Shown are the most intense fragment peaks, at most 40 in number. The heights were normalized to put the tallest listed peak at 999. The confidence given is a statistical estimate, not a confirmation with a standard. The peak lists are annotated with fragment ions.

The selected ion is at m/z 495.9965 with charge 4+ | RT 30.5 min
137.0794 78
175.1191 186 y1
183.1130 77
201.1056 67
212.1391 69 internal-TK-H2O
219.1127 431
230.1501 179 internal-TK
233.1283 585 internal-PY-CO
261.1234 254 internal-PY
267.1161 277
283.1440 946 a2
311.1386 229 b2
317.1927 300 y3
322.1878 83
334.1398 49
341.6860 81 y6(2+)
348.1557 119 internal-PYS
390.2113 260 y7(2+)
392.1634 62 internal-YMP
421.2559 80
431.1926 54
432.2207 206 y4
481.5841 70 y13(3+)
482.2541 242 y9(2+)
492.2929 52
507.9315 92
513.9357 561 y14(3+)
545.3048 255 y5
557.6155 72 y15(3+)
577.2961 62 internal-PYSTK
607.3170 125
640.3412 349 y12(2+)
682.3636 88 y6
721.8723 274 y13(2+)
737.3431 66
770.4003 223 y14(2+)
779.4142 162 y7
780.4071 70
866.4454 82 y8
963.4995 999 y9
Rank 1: FYMPYSTKPSPHLDAAR - 99%
Modified residues: none; Elemental formula: C91H133N23O25S; Mass error: +0.3 ppm; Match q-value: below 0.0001; From protein: Terpene synthase (MXAN_6247, Q1CYZ7); Residues: 393-409; Measured neutral mass: 1979.957 Da; Stretches of unproven order: F1-Y2, S6-K8

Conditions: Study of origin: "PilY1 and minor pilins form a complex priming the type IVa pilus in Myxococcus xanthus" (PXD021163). The sample derives from Myxococcus xanthus DK 1622. Sample details: strain: DK1622 derivative. Proteins were digested with trypsin. Analysis was carried out on Q Exactive.